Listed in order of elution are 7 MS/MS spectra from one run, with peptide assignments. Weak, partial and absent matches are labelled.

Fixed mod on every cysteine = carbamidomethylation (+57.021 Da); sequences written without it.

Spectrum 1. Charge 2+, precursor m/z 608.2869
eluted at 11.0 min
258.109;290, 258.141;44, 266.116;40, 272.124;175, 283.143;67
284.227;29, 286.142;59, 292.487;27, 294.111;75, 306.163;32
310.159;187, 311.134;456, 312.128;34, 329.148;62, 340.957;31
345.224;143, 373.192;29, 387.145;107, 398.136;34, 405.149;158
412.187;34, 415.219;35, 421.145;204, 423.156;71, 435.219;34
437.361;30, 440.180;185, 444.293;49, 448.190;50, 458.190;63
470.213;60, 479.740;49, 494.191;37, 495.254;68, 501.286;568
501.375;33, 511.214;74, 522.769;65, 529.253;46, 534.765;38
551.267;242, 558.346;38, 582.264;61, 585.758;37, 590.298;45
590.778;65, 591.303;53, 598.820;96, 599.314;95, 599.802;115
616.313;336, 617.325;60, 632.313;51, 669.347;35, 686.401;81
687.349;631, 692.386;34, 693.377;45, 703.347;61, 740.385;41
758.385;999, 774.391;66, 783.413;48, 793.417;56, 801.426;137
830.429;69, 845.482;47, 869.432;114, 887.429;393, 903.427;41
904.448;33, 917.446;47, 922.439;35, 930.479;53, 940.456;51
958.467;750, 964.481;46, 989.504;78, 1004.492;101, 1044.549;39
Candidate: EQAEAADK[Biotin]K
Assignment confidence: 0.75
Close rivals: EQAEAADKK[Biotin] [0.15]
From protein: Pyruvate dehydrogenase E1 component subunit alpha (pdhA, A0AAE6FZ56); Position in protein: 376-384; Measured neutral mass: 1214.559 Da
Peaks accounted for (top candidate):
- 501.29: y2 +K[Biotin]K
- 616.31: y3 +D
- 687.35: y4 +A
- 758.39: y5 +A
- 887.43: y6 +E
- 958.47: y7 +A
- 479.74: y7(2+)
- 258.11: b2 +EQ
- 329.15: b3 +A
- 458.19: b4 +E
- 940.46: y7-H2O
- 534.77: y8-H2O(2+)
- 311.13: b3-H2O
- 440.18: b4-H2O
- 511.21: b5-H2O
- 272.12: internal AEA

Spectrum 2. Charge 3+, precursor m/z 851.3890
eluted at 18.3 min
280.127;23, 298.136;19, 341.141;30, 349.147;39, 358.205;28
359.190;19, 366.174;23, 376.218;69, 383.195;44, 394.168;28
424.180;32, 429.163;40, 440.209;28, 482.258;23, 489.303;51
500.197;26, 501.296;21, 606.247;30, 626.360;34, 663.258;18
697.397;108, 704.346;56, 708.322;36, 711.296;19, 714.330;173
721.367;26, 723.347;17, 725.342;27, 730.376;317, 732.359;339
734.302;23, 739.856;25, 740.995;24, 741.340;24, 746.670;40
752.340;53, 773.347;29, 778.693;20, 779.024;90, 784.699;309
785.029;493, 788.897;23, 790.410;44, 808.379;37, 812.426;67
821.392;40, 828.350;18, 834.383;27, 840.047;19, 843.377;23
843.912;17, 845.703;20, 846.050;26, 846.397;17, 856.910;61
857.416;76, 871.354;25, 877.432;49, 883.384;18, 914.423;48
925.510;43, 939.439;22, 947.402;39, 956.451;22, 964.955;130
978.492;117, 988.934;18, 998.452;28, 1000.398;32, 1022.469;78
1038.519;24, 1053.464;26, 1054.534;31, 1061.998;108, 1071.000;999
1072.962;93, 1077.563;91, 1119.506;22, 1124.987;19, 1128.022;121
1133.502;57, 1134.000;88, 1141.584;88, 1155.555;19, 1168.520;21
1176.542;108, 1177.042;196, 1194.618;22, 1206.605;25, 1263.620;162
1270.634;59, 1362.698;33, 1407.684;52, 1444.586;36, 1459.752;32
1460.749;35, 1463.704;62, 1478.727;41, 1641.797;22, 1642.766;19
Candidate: EAPNPDTDAYAHESELDAHLQTK
Assignment confidence: 0.99
Elemental formula: C108H162N30O42; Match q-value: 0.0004; From protein: NADH-quinone oxidoreductase subunit D (nuoD, Q1D8S7); Position in protein: 8-30; Measured neutral mass: 2551.145 Da; Order taken from the database: Q21-K23
Peaks accounted for:
- 376.22: y3 +QTK
- 489.30: y4 +L
- 626.36: y5 +H
- 697.40: y6 +A
- 812.43: y7 +D
- 925.51: y8 +L
- 1054.53: y9 +E
- 1141.58: y10 +S
- 1270.63: y11 +E
- 1407.68: y12 +H
- 704.35: y12(2+)
- 1478.73: y13 +A
- 739.86: y13(2+)
- 1641.80: y14 +Y
- 821.39: y14(2+)
- 856.91: y15(2+) +A
- 914.42: y16(2+) +D
- 964.96: y17(2+) +T
- 1022.47: y18(2+) +D
- 1071.00: y19(2+) +P
- 1128.02: y20(2+) +N
- 752.34: y20(3+)
- 1176.54: y21(2+) +P
- 784.70: y21(3+)
- 808.38: y22(3+) +A
- 298.14: b3 +EAP
- 358.21: y3-H2O
- 359.19: y3-NH3
- 956.45: y17-NH3(2+)
- 1062.00: y19-H2O(2+)
- 1119.51: y20-NH3(2+)
- 280.13: b3-H2O
- 394.17: b4-H2O
- 606.25: b6-H2O
- 845.70: precursor-NH3(3+)
- 424.18: internal PNPD
- 429.16: internal PDTD
- 500.20: internal PDTDA
- 663.26: internal PDTDAY
- 785.03: y21(3+) iso1
- 857.42: y15(2+) iso1
- 1177.04: y21(2+) iso1

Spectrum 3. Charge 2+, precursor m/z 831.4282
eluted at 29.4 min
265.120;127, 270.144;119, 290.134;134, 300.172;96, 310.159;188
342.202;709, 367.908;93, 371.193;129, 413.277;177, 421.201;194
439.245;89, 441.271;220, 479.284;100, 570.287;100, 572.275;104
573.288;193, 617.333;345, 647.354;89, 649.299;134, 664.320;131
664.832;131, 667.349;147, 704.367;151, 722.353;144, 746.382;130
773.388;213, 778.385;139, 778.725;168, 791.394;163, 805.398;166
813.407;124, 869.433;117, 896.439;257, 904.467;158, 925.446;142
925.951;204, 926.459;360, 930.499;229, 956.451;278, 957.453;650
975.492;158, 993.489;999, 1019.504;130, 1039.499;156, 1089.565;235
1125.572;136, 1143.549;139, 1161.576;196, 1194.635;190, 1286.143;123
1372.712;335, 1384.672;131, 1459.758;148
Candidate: LLDVPMPPPEPVSSPS
Assignment confidence: 0.90
Elemental formula: C75H120N16O24S; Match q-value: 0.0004; Measured neutral mass: 1660.842 Da; Order taken from the database: L1-D3, P5-M6, P8-E10, P11-S13, P15-S16
Peaks accounted for:
- 290.13: y3 +SPS
- 573.29: y6 +PVS
- 896.44: y9 +PPE
- 993.49: y10 +P
- 342.20: b3 +LLD
- 441.27: b4 +V
- 1089.57: b10
- 1372.71: b13 +PVS
- 1459.76: b14 +S
- 413.28: a4
- 371.19: internal PVSS
- 617.33: internal PPPEPV
- 649.30: internal PMPPPE

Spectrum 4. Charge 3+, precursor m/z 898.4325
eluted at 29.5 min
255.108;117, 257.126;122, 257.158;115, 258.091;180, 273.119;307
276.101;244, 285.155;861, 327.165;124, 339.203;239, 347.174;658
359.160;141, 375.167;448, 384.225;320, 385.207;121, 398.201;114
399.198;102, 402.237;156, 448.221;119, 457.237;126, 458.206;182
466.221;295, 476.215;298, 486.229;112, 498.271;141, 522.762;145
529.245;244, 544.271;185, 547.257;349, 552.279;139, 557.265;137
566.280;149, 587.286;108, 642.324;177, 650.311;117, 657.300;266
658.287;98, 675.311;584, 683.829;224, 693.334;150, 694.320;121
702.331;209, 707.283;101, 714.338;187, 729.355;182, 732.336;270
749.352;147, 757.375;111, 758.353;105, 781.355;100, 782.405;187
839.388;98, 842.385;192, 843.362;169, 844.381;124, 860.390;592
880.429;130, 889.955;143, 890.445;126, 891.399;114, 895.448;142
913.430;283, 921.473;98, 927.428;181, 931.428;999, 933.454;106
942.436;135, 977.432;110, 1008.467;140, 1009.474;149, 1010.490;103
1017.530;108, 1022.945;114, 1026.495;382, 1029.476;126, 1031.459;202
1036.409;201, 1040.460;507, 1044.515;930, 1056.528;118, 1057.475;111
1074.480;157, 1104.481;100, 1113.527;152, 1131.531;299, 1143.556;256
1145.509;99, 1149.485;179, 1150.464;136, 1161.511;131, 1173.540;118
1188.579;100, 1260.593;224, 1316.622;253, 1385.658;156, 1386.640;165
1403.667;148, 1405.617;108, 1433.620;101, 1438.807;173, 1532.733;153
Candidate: MSGVTAQGQALSGQSFEDNNGLVANVV
Assignment confidence: 0.98
Elemental formula: C112H181N33O42S; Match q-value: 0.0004; Measured neutral mass: 2692.276 Da; Order taken from the database: M1-G3, E17-V23, A24-V27
Peaks accounted for:
- 402.24: y4
- 1143.56: y11
- 276.10: b3 +MSG
- 375.17: b4 +V
- 476.22: b5 +T
- 547.26: b6 +A
- 675.31: b7 +Q
- 732.34: b8 +G
- 860.39: b9 +Q
- 931.43: b10 +A
- 1044.52: b11 +L
- 1131.53: b12 +S
- 1188.58: b13 +G
- 1316.62: b14 +Q
- 1403.67: b15 +S
- 384.23: y4-H2O
- 385.21: y4-NH3
- 258.09: b3-H2O
- 458.21: b5-H2O
- 529.25: b6-H2O
- 657.30: b7-H2O
- 658.29: b7-NH3
- 714.34: b8-H2O
- 842.39: b9-H2O
- 843.36: b9-NH3
- 913.43: b10-H2O
- 1026.50: b11-H2O
- 1113.53: b12-H2O
- 1385.66: b15-H2O
- 1386.64: b15-NH3
- 1532.73: b16-H2O
- 347.17: a4
- 448.22: a5
- 255.11: internal SGQ-H2O
- 273.12: internal SGQ
- 285.16: internal NGL
- 399.20: internal NNGL

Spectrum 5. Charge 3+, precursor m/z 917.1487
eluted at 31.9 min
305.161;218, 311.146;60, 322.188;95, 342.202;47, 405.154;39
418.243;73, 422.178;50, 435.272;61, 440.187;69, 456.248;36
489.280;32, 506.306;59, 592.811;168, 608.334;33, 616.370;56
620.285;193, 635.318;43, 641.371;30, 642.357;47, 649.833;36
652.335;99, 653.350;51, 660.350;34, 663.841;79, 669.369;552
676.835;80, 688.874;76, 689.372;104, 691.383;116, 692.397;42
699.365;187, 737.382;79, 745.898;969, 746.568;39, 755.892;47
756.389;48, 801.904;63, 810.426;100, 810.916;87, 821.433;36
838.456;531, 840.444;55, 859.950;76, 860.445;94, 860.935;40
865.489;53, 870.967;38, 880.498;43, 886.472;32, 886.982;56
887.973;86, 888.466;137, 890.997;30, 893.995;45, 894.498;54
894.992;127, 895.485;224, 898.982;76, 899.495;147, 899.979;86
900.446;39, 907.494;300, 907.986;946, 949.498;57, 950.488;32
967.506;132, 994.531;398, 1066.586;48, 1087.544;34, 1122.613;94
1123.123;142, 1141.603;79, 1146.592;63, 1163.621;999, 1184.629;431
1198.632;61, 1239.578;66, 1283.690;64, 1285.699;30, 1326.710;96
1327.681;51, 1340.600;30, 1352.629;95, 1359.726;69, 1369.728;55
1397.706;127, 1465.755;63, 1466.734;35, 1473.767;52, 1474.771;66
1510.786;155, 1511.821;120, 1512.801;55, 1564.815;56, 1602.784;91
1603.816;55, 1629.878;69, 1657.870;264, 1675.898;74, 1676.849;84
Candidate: unknown
Measured neutral mass: 2748.424 Da

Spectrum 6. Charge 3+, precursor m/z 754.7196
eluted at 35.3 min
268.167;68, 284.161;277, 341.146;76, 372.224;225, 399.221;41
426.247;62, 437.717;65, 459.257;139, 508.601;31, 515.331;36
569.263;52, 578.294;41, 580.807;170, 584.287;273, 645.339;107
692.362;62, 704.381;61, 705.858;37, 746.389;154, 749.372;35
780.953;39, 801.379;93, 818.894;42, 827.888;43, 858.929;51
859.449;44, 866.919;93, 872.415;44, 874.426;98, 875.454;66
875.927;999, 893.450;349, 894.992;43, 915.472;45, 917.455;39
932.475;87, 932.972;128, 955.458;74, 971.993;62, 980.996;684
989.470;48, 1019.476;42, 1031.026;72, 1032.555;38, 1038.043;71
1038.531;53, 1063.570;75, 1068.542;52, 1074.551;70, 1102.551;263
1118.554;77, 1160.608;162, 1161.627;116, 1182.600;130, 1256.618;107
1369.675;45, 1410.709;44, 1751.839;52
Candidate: TSLPLPQDVEPGIFTWSPQK plus a sodium ion in place of a proton (+21.982 Da), site not determined
Assignment confidence: 0.90
From protein: Lipoprotein (MXAN_2710, Q1D8U6); Position in protein: 235-254; Measured neutral mass: 2261.137 Da
Peaks accounted for:
- 372.22: y3 +PQK
- 459.26: y4 +S
- 645.34: y5 +W
- 746.39: y6 +T
- 893.45: y7 +F
- 1063.57: y9 +GI
- 1160.61: y10 +P
- 580.81: y10(2+)
- 875.93: y15(2+)
- 932.48: y16(2+) +L
- 981.00: y17(2+) +P
- 399.22: b4
- 874.43: b8
- 1102.55: b10 +VE
- 1256.62: b12 +PG
- 1369.68: b13 +I
- 875.45: y7-H2O
- 818.89: y14-NH3(2+)
- 866.92: y15-H2O(2+)
- 971.99: y17-H2O(2+)
- 284.16: b3-H2O
- 1074.55: a10
- 268.17: internal PGI
- 932.97: y16(2+) iso1

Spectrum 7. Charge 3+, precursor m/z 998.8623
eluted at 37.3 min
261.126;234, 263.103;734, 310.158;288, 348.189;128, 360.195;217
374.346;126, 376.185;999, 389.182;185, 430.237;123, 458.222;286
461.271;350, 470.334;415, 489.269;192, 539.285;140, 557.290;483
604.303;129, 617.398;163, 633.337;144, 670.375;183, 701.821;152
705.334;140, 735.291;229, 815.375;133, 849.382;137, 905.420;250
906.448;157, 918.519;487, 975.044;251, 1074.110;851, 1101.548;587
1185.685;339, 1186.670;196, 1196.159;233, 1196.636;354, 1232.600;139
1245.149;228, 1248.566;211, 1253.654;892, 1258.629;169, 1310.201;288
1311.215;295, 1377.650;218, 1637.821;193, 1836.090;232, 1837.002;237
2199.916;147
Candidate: FDLIDDEPTLPLHTTTPAETAVFPIIK
Assignment confidence: 0.90
Elemental formula: C139H216N30O43; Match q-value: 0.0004; From protein: Lipoprotein (MXAN_0522, Q1DEY2); Position in protein: 456-482; Measured neutral mass: 2993.565 Da; Order taken from the database: F1-D2, D6-E7, P8-T9, P11-T16, P17-V22, P24-K27
Peaks accounted for:
- 470.33: y4
- 617.40: y5 +F
- 1185.69: y11
- 918.52: y17(2+)
- 975.04: y18(2+) +L
- 1074.11: y20(2+) +PT
- 1196.16: y22(2+) +DE
- 1253.65: y23(2+) +D
- 1310.20: y24(2+) +I
- 263.10: b2 +FD
- 376.19: b3 +L
- 489.27: b4 +I
- 604.30: b5 +D
- 1245.15: y23-NH3(2+)
- 348.19: a3

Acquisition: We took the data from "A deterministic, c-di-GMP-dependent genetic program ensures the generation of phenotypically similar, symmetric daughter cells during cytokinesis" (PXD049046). Sample organism: Myxococcus xanthus. Conditions of this sample: material: cells; treatment: biotin 100 µM and cephalexin 35 µg/ml; time: 4 h; medium: 1% CTT liquid medium; extract: streptavidin enrichment of biotinylated proteins, on-bead tryptic digest. Protease used: trypsin. Tandem mass spectra were obtained on Orbitrap Exploris 480 by means of HCD fragmentation.